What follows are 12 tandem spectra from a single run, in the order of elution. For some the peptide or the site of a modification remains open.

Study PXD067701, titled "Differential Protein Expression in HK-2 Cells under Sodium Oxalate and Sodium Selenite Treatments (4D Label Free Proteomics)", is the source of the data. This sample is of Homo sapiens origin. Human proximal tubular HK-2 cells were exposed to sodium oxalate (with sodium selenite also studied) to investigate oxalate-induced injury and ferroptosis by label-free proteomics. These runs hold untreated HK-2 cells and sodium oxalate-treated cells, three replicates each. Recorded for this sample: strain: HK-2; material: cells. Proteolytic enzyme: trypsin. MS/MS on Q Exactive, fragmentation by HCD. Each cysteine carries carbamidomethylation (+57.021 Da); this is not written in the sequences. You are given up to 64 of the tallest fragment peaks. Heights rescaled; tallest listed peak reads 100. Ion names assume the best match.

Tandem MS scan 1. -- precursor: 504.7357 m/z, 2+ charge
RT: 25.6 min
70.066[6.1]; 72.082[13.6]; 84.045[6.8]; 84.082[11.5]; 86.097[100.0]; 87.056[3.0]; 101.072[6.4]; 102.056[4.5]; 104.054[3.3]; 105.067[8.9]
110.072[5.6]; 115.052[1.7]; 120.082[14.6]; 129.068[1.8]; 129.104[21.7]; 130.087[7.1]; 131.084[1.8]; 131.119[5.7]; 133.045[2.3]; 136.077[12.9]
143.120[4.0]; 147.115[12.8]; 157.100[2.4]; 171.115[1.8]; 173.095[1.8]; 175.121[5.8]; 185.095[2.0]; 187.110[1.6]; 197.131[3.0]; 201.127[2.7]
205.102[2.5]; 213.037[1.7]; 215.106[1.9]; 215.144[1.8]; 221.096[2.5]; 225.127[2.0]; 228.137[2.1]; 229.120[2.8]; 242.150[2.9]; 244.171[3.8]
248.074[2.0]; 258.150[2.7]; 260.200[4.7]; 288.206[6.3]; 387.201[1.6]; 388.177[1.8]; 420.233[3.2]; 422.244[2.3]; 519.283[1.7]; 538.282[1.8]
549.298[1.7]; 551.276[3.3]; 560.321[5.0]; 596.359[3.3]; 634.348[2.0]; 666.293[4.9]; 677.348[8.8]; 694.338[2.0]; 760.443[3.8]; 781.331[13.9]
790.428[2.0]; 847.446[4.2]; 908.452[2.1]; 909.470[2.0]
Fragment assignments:
| m/z | ion |
|---|---|
| 147.12 | y1 +K |
| 260.20 | y2 +L |
| 420.23 | y3 +C |
| 551.28 | y4 +M |
| 781.33 | y6 +DD |
| 115.05 | b2 +GG |
| 228.14 | b3 +I |
| 129.10 | y1-H2O |
| 130.09 | y1-NH3 |
| 87.06 | a2 |
| 143.12 | int. GI-CO |
| 171.12 | int. GI |
| 201.13 | int. ID-CO |
| 229.12 | int. ID |
| 84.08 | immonium K-NH3 |
| 86.10 | immonium L/I |
| 104.05 | immonium M |
| 133.05 | immonium C(cam) |
Assignment: GGIDDMCLK
Assignment confidence: 0.99
Modifications: only the fixed ones | Precursor error: +15.1 ppm | Share of listed intensity explained: 52% | Protein: T-complex protein 1 subunit alpha (TCP1, P17987) | Location: 290-298 | Organism: Homo sapiens

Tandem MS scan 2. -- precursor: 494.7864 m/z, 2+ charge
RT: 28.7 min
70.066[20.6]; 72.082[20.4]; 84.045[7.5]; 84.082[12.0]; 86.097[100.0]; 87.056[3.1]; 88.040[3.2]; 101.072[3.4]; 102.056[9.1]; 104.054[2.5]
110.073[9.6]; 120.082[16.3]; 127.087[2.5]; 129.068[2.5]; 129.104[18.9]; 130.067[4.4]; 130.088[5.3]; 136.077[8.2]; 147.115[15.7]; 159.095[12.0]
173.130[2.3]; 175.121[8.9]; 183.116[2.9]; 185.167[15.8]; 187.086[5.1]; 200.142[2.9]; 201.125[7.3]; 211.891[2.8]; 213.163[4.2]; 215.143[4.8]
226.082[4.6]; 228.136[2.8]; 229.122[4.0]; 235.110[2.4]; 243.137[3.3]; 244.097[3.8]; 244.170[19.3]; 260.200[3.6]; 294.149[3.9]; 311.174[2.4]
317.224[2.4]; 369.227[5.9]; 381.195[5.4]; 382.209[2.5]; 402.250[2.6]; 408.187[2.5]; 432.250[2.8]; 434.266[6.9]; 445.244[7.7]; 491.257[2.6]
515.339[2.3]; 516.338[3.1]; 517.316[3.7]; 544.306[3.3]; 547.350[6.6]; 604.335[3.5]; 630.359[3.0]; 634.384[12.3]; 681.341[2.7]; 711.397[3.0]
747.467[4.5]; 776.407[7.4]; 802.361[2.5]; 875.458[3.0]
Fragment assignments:
| m/z | ion |
|---|---|
| 147.12 | y1 +K |
| 317.22 | y3 +VA |
| 432.25 | y4 +D |
| 776.41 | y7 +NMV |
| 213.16 | b2 +IV |
| 129.10 | y1-H2O |
| 130.09 | y1-NH3 |
| 200.14 | y2-H2O |
| 201.13 | y2-NH3 |
| 185.17 | a2 |
| 72.08 | immonium V |
| 84.08 | immonium K-NH3 |
| 86.10 | immonium L/I |
| 87.06 | immonium N |
| 88.04 | immonium D |
| 104.05 | immonium M |
Assignment: IVNMVDVAK
Assignment confidence: 0.75

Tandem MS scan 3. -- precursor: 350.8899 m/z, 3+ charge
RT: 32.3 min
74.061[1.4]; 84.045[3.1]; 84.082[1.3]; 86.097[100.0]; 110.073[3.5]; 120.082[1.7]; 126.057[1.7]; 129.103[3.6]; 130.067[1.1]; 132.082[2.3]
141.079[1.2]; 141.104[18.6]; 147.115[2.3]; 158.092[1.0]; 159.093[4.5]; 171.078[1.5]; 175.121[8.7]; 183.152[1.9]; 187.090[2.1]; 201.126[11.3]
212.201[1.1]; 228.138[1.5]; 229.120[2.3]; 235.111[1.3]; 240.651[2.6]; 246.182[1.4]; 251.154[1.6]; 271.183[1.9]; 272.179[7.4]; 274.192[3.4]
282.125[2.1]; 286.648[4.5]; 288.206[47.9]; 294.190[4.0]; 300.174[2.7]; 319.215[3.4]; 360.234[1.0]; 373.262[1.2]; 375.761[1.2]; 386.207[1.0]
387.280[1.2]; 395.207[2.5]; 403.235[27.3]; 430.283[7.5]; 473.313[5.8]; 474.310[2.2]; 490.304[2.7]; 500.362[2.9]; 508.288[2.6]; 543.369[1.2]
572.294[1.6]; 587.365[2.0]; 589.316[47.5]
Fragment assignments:
| m/z | ion |
|---|---|
| 175.12 | y1 +R |
| 274.19 | y2 +V |
| 373.26 | y3 +V |
| 430.28 | y4 +G |
| 543.37 | y5 +L |
| 272.18 | y5^2 |
| 282.13 | b3 +SGH |
| 395.21 | b4 +L |
| 508.29 | b5 +L |
| 158.09 | y1-NH3 |
| 86.10 | immonium L/I |
| 110.07 | immonium H |
Assignment: SGHLLLGVVR
Assignment confidence: 0.80

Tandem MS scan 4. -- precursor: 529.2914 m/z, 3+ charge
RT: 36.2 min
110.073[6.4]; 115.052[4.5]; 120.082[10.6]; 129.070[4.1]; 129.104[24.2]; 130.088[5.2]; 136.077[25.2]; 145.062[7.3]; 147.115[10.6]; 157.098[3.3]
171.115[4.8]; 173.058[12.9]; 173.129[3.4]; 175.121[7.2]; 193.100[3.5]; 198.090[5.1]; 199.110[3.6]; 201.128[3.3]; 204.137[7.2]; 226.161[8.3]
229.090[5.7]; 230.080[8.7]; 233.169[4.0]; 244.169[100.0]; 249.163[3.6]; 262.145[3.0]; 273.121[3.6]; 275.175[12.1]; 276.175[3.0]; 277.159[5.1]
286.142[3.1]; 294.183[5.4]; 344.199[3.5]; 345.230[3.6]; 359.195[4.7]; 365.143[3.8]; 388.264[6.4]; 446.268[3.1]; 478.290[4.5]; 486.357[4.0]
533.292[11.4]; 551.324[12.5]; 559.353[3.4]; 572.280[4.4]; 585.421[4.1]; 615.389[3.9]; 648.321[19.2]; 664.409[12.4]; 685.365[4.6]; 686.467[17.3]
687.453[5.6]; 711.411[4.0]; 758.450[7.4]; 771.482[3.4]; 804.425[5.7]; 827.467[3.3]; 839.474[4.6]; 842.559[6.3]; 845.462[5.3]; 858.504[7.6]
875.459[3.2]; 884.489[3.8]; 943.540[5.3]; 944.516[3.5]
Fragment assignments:
| m/z | ion |
|---|---|
| 175.12 | y1 +R |
| 345.23 | y3 +LG |
| 533.29 | y5 +GM |
| 648.32 | y6 +D |
| 875.46 | y9 +AGV |
| 711.41 | b7 |
| 839.47 | b9 +AG |
Assignment: LKEPSGVAGVDGMLGR
Assignment confidence: 0.90
Modifications: none | Precursor error: +14.5 ppm | Share of listed intensity explained: 10% | Protein: ATP-dependent RNA helicase DDX54 (DDX54, Q8TDD1) | Location: 467-482 | Organism: Homo sapiens

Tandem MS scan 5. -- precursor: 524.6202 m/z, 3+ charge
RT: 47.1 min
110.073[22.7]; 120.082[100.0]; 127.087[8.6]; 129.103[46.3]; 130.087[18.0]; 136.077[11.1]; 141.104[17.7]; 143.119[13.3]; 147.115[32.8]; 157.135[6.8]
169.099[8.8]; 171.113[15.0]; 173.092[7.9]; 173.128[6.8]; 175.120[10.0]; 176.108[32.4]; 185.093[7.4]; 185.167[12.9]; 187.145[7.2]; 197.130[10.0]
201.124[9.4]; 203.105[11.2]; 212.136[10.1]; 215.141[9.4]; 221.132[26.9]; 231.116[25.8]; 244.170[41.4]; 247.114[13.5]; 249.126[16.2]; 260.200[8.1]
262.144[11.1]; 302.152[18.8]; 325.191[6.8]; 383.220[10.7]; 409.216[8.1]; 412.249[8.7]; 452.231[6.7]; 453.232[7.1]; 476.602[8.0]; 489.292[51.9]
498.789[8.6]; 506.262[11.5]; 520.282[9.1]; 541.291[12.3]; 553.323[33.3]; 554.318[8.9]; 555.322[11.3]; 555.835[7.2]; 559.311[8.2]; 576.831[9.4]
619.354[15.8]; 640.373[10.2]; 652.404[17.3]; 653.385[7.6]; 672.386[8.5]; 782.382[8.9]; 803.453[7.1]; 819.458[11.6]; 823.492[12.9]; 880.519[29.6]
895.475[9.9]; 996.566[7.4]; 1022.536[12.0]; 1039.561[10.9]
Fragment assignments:
| m/z | ion |
|---|---|
| 147.12 | y1 +K |
| 782.38 | y6 |
| 895.48 | y7 +L |
| 452.23 | b5 |
| 129.10 | y1-H2O |
| 130.09 | y1-NH3 |
| 110.07 | immonium H |
| 120.08 | immonium F |
Assignment: SGHGLKPLDIEFMK
Assignment confidence: 0.60

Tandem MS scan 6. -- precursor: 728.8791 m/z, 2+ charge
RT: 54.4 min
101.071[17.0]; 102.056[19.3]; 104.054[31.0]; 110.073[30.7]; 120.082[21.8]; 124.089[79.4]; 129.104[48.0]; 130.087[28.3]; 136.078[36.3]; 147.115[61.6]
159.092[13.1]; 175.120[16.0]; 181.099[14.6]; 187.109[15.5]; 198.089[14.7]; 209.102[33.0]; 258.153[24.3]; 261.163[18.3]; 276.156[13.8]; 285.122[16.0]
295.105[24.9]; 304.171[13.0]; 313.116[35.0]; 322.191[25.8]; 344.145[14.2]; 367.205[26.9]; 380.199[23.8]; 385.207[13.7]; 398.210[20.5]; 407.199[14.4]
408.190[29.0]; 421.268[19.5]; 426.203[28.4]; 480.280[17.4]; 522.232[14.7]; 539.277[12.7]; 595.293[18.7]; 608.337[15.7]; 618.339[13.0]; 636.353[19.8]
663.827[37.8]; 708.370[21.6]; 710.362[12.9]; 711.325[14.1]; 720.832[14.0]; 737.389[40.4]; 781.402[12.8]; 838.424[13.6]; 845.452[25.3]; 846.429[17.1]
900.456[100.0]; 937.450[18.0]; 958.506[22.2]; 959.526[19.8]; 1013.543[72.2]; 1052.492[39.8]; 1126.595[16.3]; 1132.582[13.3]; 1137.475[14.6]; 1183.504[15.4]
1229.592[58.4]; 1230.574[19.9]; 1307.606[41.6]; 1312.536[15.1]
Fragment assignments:
| m/z | ion |
|---|---|
| 147.12 | y1 +K |
| 367.21 | y3 +GY |
| 480.28 | y4 +L |
| 608.34 | y5 +Q |
| 737.39 | y6 +E |
| 900.46 | y7 +Y |
| 1013.54 | y8 +L |
| 1126.60 | y9 +L |
| 129.10 | y1-H2O |
| 130.09 | y1-NH3 |
| 313.12 | b4-H2O |
| 426.20 | b5-H2O |
| 539.28 | b6-H2O |
| 102.06 | a1 |
| 101.07 | immonium Q |
| 136.08 | immonium Y |
Assignment: EGGSLLYEQLGYK
Assignment confidence: 0.99
Modifications: none | Precursor error: +13.1 ppm | Share of listed intensity explained: 35% | Protein: Sodium-coupled neutral amino acid symporter 2 (SLC38A2, Q96QD8) | Location: 128-140 | Organism: Homo sapiens

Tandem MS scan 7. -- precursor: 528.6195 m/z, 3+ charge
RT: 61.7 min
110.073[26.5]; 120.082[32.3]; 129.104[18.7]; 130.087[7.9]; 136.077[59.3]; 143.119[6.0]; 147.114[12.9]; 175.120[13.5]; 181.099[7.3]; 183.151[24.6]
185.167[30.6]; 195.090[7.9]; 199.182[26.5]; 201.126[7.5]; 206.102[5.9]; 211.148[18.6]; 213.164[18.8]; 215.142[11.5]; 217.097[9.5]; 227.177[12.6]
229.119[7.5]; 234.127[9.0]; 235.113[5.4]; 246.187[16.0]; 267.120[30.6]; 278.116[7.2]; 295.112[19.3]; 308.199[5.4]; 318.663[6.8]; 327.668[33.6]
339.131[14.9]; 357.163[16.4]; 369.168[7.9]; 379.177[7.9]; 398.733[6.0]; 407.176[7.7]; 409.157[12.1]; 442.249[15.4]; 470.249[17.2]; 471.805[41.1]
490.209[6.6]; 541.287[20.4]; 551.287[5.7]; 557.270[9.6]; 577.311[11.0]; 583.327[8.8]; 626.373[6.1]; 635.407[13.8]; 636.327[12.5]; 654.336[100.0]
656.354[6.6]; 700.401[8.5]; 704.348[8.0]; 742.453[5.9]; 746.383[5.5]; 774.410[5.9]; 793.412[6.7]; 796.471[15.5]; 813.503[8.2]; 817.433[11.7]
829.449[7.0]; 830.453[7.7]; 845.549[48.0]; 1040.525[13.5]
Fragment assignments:
| m/z | ion |
|---|---|
| 147.11 | y1 +K |
| 442.25 | y4 +GHT |
| 557.27 | y5 +D |
| 654.34 | y6 +P |
| 327.67 | y6^2 |
| 541.29 | b5 |
| 817.43 | b7 +IY |
| 129.10 | y1-H2O |
| 130.09 | y1-NH3 |
| 636.33 | y6-H2O |
| 318.66 | y6-H2O^2 |
| 357.16 | int. PCV |
| 470.25 | int. PCVL |
| 110.07 | immonium H |
| 136.08 | immonium Y |
Assignment: APCVLIYIPDGHTK
Assignment confidence: 0.90
Modifications: only the fixed ones | Precursor error: +11.9 ppm | Share of listed intensity explained: 37% | Protein: Bifunctional glutamate/proline--tRNA ligase (EPRS1, P07814) | Location: 695-708 | Organism: Homo sapiens

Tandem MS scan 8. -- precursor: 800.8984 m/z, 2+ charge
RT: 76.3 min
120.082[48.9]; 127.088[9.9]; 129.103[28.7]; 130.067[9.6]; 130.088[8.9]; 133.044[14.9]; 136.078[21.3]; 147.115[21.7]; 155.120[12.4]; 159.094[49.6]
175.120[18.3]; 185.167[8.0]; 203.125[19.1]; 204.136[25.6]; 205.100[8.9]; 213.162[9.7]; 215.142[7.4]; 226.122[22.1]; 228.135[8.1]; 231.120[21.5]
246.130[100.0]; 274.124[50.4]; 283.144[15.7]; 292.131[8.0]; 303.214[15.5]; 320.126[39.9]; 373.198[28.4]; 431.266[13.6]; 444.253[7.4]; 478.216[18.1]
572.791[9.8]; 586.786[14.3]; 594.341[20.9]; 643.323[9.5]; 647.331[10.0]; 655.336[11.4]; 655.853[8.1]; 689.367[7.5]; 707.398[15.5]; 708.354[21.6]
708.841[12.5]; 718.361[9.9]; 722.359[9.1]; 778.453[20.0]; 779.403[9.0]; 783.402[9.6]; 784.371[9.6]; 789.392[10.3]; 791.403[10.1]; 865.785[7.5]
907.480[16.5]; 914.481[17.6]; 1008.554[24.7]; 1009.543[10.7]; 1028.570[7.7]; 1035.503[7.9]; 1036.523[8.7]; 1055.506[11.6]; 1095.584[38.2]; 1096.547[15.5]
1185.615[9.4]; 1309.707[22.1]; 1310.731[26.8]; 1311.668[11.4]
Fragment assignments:
| m/z | ion |
|---|---|
| 147.12 | y1 +K |
| 204.14 | y2 +G |
| 431.27 | y4 +QV |
| 594.34 | y5 +Y |
| 707.40 | y6 +L |
| 778.45 | y7 +A |
| 907.48 | y8 +E |
| 1008.55 | y9 +T |
| 1095.58 | y10 +S |
| 205.10 | b2 +FG |
| 320.13 | b3 +D |
| 129.10 | y1-H2O |
| 130.09 | y1-NH3 |
| 718.36 | y13-H2O^2 |
| 292.13 | a3 |
| 120.08 | immonium F |
| 136.08 | immonium Y |
| 159.09 | immonium W |
Assignment: FGDWSTEALYQVGK
Assignment confidence: 0.99
Modifications: none | Precursor error: +15.8 ppm | Share of listed intensity explained: 37% | Protein: Cytoplasmic dynein 1 heavy chain 1 (DYNC1H1, Q14204) | Location: 3094-3107 | Organism: Homo sapiens

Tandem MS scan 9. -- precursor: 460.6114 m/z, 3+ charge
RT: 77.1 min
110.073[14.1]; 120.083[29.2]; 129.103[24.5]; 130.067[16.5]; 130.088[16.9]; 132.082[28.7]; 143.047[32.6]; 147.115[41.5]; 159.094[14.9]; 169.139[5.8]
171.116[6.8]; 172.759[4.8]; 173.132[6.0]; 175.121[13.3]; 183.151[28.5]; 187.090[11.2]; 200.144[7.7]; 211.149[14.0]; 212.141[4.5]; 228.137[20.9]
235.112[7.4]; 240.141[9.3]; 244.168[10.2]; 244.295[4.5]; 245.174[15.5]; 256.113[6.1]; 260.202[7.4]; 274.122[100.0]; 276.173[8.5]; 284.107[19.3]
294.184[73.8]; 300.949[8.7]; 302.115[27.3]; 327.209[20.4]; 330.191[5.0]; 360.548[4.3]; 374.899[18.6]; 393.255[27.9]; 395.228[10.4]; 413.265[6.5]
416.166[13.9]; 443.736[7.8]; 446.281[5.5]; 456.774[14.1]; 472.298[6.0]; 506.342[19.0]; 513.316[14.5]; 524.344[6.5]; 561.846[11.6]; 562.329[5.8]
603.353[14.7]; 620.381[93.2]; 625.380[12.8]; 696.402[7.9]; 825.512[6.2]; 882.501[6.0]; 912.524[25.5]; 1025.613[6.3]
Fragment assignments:
| m/z | ion |
|---|---|
| 175.12 | y1 +R |
| 524.34 | y4 +HVL |
| 625.38 | y5 +T |
| 825.51 | y7 +SL |
| 912.52 | y8 +S |
| 456.77 | y8^2 |
| 1025.61 | y9 +L |
| 513.32 | y9^2 |
| 561.85 | y10^2 +P |
| 374.90 | y10^3 |
| 603.35 | b12^2 |
| 240.14 | b3-H2O |
| 110.07 | immonium H |
Assignment: GSLPLSSLTHVLR
Assignment confidence: 0.80

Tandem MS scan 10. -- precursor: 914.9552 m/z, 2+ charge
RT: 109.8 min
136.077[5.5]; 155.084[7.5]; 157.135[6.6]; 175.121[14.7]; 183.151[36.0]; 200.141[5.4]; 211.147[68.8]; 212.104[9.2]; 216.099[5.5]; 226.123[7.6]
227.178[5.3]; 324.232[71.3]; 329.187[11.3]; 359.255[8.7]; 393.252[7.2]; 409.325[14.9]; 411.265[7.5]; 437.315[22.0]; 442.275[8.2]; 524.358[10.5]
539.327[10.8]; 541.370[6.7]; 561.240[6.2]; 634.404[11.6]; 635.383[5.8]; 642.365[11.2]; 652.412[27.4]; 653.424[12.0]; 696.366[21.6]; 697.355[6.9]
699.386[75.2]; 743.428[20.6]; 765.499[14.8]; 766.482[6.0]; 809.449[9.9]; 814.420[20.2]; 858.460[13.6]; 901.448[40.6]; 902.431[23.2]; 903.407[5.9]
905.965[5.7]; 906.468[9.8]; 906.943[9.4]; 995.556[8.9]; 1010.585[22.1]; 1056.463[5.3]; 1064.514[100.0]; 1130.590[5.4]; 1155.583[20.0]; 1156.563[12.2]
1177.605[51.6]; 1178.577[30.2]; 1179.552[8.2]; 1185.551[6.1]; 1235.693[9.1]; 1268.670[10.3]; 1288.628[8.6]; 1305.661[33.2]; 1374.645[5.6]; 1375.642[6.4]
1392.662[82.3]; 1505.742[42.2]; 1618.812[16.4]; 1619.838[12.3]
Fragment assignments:
| m/z | ion |
|---|---|
| 175.12 | y1 +R |
| 696.37 | y5 |
| 809.45 | y6 +L |
| 995.56 | y8 +SV |
| 1155.58 | y9 +C |
| 1268.67 | y10 +L |
| 561.24 | b5 |
Assignment: DSPNFLCSVLPTHWR
Assignment confidence: 0.80

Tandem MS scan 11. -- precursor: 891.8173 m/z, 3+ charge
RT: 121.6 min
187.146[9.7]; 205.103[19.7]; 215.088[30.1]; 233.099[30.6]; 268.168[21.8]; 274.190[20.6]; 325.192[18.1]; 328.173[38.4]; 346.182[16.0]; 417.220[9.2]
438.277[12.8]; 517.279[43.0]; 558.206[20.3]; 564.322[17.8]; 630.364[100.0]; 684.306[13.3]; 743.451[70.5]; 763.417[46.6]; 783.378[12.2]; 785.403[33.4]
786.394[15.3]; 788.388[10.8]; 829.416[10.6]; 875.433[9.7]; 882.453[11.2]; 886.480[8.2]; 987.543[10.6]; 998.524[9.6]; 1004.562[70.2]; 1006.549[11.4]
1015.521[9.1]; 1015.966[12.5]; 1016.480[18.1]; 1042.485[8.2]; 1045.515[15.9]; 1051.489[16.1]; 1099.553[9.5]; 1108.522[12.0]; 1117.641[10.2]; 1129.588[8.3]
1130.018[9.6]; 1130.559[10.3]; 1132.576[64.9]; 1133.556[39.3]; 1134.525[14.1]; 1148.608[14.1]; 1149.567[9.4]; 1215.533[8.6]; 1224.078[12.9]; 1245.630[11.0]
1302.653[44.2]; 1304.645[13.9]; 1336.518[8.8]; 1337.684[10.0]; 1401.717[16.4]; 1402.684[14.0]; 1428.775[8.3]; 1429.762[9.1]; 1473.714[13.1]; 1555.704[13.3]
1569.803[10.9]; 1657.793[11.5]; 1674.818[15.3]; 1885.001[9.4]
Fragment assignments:
| m/z | ion |
|---|---|
| 684.31 | y5 |
| 783.38 | y6 +V |
| 882.45 | y7 +V |
| 1045.52 | y8 +Y |
| 1245.63 | y10 +IS |
| 1302.65 | y11 +G |
| 1401.72 | y12 +V |
| 1569.80 | y14 +PA |
| 785.40 | y14^2 |
| 886.48 | b17-H2O^2 |
Assignment: GITPN(deam)FMKVLPAVGISYVVYENMK selected as M+2
Assignment confidence: 0.75
Other candidates: GITPNFMKVLPAVGISYVVYENMK selected as M+3 - 0.15
The 1 Da shift has two readings: isotope or deamidation.
Protein: Mitochondrial adenyl nucleotide antiporter SLC25A24 (SLC25A24, Q6NUK1) | Location: 446-469 | Organism: Homo sapiens

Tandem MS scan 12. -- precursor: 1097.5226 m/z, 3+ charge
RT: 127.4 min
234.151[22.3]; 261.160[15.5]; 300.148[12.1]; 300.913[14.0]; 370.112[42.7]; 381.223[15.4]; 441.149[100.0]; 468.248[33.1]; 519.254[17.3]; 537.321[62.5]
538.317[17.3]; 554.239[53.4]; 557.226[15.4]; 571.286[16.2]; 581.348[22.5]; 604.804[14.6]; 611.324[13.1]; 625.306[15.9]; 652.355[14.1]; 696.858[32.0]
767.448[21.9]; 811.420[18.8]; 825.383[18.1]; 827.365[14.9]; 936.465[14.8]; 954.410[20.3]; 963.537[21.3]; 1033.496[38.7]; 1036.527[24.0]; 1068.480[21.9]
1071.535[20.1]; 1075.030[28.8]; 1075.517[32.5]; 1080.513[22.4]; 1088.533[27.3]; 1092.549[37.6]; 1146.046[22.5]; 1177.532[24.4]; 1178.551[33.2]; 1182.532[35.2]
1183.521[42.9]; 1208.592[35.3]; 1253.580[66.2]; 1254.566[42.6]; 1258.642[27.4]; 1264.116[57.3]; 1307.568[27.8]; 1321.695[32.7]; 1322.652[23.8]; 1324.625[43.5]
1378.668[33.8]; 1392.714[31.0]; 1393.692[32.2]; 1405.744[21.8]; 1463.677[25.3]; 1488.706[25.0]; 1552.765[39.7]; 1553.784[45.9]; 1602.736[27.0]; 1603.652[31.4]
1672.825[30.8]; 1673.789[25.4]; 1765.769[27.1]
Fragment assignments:
| m/z | ion |
|---|---|
| 468.25 | y4 |
| 825.38 | y7 +DEL |
| 1068.48 | y9 +NE |
| 1182.53 | y10 +N |
| 1253.58 | y11 +A |
| 1324.63 | y12 +A |
| 1765.77 | y15 +YDY |
| 625.31 | b6 |
| 1208.59 | b11 |
| 604.80 | b11^2 |
| 1321.70 | b12 +I |
| 1392.71 | b13 +A |
| 696.86 | b13^2 |
| 1307.57 | y12-NH3 |
Assignment: ATPAFHPVCQVIAMYDYAANNEDELSFSK selected as M+2
Assignment confidence: 0.90
Modifications: only the fixed ones | Share of listed intensity explained: 24% | Protein: Intersectin-2 (ITSN2, Q9NZM3) | Location: 1122-1150 | Organism: Homo sapiens